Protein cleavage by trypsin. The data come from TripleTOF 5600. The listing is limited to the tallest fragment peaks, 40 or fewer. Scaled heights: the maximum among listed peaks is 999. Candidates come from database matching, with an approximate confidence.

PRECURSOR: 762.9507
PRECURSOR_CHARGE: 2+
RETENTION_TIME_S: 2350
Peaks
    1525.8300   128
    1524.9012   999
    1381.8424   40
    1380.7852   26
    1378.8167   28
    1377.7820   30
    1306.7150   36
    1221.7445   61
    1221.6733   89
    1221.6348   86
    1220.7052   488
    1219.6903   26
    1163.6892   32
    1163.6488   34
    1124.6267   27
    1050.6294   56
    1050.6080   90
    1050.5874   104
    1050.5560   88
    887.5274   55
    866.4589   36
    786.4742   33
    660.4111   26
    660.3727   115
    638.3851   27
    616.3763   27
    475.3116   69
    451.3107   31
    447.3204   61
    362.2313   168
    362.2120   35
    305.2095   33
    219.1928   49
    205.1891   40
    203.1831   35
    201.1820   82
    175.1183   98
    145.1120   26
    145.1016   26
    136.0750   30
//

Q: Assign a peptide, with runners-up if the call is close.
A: {"(itraq8)-GIYTGLSAGLLR": "99%"}

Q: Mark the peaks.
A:
175.1183 → y1
616.3763 → y6
786.4742 → y8
887.5274 → y9
1050.5874 → y10
1163.6892 → y11
362.2313 → b1
475.3116 → b2
638.3851 → b3
1124.6267 → b9
1219.6903 → b10-H2O
447.3204 → a2
1524.9012 → prec
136.0750 → imm(Y)
305.2095 → tag ion

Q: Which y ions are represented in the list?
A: y1, y6, y8, y9, y10 and y11.

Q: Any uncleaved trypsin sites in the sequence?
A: None were missed.

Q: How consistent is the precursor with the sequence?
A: Calc. m/z 762.9562, error -7.2 ppm.